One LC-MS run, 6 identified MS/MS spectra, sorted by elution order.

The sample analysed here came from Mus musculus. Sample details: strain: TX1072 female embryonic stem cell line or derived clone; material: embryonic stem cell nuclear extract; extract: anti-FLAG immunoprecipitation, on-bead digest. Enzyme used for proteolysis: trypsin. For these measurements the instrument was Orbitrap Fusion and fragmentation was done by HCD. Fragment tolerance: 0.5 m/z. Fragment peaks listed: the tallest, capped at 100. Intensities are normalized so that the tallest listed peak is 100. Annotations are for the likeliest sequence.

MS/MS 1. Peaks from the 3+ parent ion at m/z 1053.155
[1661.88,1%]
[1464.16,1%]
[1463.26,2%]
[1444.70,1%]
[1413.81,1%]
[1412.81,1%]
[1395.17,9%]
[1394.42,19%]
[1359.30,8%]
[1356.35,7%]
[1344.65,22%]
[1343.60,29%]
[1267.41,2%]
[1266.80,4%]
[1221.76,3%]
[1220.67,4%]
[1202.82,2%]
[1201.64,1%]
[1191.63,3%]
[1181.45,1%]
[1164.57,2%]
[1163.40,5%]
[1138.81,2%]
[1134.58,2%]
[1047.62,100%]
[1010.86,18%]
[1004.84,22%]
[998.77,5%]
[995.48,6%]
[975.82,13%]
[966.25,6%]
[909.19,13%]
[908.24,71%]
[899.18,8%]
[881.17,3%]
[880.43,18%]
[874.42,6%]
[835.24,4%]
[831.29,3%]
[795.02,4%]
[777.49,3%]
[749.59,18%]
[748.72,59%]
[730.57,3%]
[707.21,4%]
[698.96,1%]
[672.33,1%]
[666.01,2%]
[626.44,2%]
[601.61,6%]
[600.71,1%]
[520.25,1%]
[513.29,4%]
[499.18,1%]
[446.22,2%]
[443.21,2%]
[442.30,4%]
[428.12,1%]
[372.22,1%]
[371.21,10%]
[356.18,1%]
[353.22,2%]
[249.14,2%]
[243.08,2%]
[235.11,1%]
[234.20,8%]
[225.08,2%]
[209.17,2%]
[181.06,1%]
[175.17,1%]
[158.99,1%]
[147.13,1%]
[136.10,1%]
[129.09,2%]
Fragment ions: 234.20 is y2+, 371.21 is y3+, 442.30 is y4+, 513.29 is y5+, 601.61 is y10++, 666.01 is y11++, 730.57 is y12++, 795.02 is y13++, 908.24 is y15++, 880.43 is y23+++, 777.49 is b6+, 1343.60 is b12+, 1138.81 is b19++, 1202.82 is b20++, 1266.80 is b21++, 1394.42 is b24++, 975.82 is b25+++, 1004.84 is b26+++, 353.22 is y3-H2O+, 899.18 is y15-H2O++, 372.22 is y3+ iso1, 443.21 is y4+ iso1, 1344.65 is b12+ iso1
Candidate peptides:
* LYQDTRGSYGSDPEEEEYRQQLAAHSK, 99%

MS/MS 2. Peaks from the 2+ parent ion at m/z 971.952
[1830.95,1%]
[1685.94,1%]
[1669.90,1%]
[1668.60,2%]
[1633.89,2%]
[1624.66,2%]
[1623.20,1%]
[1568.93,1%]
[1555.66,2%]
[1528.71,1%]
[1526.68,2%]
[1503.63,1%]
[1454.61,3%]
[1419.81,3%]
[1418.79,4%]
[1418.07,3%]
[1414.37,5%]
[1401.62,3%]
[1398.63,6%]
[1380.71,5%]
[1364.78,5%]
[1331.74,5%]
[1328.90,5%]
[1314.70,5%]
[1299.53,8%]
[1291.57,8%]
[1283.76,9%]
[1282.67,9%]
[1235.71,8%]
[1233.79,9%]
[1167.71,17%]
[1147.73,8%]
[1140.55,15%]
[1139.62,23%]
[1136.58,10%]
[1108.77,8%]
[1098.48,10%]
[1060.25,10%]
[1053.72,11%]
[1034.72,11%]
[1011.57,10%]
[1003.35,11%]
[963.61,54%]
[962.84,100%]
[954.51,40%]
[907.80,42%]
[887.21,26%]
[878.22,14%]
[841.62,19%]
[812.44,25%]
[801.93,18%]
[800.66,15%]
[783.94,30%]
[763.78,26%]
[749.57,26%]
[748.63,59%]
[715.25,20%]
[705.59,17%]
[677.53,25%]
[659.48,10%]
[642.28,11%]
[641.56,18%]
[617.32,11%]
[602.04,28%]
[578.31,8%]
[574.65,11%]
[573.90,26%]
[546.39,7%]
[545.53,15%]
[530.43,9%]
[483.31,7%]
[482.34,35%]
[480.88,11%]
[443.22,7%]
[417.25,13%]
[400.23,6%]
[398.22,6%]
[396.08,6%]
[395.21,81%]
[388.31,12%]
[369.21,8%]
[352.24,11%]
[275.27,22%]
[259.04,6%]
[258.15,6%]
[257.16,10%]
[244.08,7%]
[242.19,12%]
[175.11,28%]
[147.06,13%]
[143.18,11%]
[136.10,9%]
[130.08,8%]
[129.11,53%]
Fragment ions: 147.06 is y1+, 275.27 is y2+, 388.31 is y3+, 1167.71 is y10+, 1282.67 is y11+, 1526.68 is y13+, 763.78 is y13++, 887.21 is y15++, 417.25 is b4+, 1291.57 is b12+, 1454.61 is b13+, 1555.66 is b14+, 1668.60 is b15+, 129.11 is y1-H2O+, 257.16 is y2-H2O+, 1380.71 is y12-NH3+, 1624.66 is y14-NH3+, 400.23 is b4-NH3+, 143.18 is a2+, 962.84 is p-H2O++, 136.10 is imm(Y)
Candidate peptides:
* GIMDEDDACGRQYTLKK, 99%

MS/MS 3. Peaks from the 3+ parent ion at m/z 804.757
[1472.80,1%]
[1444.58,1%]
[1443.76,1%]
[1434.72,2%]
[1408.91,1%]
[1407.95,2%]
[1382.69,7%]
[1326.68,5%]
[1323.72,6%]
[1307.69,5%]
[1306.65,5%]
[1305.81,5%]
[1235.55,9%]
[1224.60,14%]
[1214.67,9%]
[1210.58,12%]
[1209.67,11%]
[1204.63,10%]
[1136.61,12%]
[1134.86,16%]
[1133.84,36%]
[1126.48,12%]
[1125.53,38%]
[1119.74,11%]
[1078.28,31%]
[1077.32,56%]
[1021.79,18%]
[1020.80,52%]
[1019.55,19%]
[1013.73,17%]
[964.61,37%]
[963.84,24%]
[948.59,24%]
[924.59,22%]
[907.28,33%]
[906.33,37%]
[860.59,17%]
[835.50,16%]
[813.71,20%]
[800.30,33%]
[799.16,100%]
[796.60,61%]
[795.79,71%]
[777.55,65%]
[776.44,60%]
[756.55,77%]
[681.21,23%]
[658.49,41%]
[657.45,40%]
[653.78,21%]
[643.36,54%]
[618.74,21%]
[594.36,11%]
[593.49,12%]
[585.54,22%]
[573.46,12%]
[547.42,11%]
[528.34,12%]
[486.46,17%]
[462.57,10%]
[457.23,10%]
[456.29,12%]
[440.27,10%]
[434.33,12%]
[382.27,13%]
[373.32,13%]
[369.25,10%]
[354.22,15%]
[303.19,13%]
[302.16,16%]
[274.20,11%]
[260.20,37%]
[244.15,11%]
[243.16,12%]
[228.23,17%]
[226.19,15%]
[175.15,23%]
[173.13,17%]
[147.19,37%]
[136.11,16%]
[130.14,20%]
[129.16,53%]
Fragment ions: 147.19 is y1+, 260.20 is y2+, 373.32 is y3+, 486.46 is y4+, 658.49 is y6+, 924.59 is y8+, 1323.72 is y12+, 860.59 is b8+, 1204.63 is b11+, 813.71 is b15++, 906.33 is b17++, 963.84 is b18++, 643.36 is b18+++, 1020.80 is b19++, 1077.32 is b20++, 1133.84 is b21++, 756.55 is b21+++, 129.16 is y1-H2O+, 1019.55 is y9-H2O+, 1305.81 is y12-H2O+, 243.16 is b2-H2O+ or y2-NH3+, 799.16 is p-H2O+++, 1306.65 is y12-H2O+ iso1
Candidate peptides:
* EMTRTGLATKDGNLHEGDIILK, 99%

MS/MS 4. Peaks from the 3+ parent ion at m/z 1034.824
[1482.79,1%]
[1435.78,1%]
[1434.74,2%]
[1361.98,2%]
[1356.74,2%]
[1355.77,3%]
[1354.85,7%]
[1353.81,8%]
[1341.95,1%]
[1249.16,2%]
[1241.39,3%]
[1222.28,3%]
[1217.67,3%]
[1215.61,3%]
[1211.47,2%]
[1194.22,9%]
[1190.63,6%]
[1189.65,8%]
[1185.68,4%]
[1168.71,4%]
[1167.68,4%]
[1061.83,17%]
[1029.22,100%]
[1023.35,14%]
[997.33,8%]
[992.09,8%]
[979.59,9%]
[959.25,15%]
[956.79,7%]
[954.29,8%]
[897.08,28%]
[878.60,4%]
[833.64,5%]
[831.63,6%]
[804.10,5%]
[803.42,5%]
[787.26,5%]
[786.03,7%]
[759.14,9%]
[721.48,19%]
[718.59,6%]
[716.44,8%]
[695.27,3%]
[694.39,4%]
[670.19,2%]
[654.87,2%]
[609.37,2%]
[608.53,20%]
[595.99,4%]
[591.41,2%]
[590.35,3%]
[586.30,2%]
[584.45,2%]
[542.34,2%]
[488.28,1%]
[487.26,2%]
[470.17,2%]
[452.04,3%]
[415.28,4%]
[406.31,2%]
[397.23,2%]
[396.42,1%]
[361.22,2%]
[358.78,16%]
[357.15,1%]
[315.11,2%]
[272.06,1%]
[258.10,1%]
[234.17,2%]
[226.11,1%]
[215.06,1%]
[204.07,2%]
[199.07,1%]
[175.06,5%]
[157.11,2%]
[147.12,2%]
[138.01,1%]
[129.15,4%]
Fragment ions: 175.06 is y1+, 361.22 is y2+, 716.44 is y6+, 358.78 is y6++, 452.04 is y8++, 1215.61 is y11+, 608.53 is y11++, 721.48 is y13++, 786.03 is y14++, 897.08 is y24+++, 954.29 is y26+++, 992.09 is y27+++, 415.28 is b4+, 595.99 is b11++, 1194.22 is b22++, 1029.22 is p-H2O+++
Candidate peptides:
* ELGDIQGHSRPVNEEPEPSEADAAGRWR, 90%

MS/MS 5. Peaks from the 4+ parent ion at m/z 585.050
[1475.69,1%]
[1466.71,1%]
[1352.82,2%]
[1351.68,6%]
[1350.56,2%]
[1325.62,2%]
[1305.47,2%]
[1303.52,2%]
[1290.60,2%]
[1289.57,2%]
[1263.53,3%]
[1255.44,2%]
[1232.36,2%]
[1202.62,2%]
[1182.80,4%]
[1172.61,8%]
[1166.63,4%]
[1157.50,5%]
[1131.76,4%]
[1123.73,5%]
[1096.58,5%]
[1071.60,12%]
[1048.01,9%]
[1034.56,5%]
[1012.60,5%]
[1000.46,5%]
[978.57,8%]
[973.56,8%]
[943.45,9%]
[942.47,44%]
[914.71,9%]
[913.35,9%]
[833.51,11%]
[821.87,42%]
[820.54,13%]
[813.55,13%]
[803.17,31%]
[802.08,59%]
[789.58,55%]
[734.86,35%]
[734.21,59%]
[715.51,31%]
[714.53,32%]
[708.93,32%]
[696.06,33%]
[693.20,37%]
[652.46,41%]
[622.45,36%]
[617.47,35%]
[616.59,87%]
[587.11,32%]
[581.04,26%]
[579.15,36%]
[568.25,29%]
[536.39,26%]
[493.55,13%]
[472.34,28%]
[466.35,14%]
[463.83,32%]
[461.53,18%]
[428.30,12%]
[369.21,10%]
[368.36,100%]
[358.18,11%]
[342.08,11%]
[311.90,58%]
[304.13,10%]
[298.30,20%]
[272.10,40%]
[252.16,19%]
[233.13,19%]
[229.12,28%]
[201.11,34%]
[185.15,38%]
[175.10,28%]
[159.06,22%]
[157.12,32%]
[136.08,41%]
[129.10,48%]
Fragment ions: 175.10 is y1+, 428.30 is y3+, 622.45 is y5+, 311.90 is y5++, 368.36 is y6++, 461.53 is y8++, 696.06 is y17+++, 734.21 is y18+++, 252.16 is b2+, 1071.60 is b8+, 536.39 is b8++, 1172.61 is b9+, 587.11 is b9++, 1303.52 is b10+, 652.46 is b10++, 708.93 is b11++, 802.08 is b13++, 157.12 is y1-H2O+, 833.51 is y7-NH3+, 136.08 is imm(Y)
Candidate peptides:
* HNLEREEYTMLADLPPPRR, 99%

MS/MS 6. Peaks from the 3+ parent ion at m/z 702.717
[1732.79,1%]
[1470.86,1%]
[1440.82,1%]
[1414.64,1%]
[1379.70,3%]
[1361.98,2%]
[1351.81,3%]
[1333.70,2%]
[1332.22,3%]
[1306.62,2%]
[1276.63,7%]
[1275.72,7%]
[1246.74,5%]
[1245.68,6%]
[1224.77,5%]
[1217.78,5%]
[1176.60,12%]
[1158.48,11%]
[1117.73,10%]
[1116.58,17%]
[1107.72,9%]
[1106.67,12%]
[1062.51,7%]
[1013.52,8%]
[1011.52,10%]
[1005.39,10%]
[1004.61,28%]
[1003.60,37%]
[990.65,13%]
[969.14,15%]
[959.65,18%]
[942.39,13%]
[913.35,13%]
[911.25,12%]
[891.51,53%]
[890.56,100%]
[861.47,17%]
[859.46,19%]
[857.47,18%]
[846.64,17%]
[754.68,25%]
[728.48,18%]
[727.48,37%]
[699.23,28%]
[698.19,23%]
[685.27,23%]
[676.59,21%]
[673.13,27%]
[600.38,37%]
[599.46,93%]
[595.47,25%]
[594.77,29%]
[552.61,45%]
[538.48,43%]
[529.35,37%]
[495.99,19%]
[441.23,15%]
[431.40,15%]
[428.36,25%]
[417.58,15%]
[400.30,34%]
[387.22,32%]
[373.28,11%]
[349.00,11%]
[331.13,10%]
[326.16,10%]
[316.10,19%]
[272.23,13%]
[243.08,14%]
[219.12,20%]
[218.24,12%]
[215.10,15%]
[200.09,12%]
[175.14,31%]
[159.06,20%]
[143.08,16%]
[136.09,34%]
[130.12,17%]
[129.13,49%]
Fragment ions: 175.14 is y1+, 373.28 is y3+, 599.46 is y5+, 727.48 is y6+, 890.56 is y7+, 1003.60 is y8+, 1116.58 is y9+, 1245.68 is y10+, 387.22 is b3+, 529.35 is b5+, 861.47 is b8+, 431.40 is b8++, 990.65 is b9+, 495.99 is b9++, 331.13 is b9+++, 552.61 is b10++, 1379.70 is b12+, 754.68 is b13++, 441.23 is b4-NH3+, 129.13 is a1+, 1351.81 is a12+, 136.09 is imm(Y), 600.38 is y5+ iso1, 728.48 is y6+ iso1, 891.51 is y7+ iso1, 1004.61 is y8+ iso1, 1117.73 is y9+ iso1, 1246.74 is y10+ iso1
Candidate peptides:
* RTEAAKGFELLYQPEVVR, 99%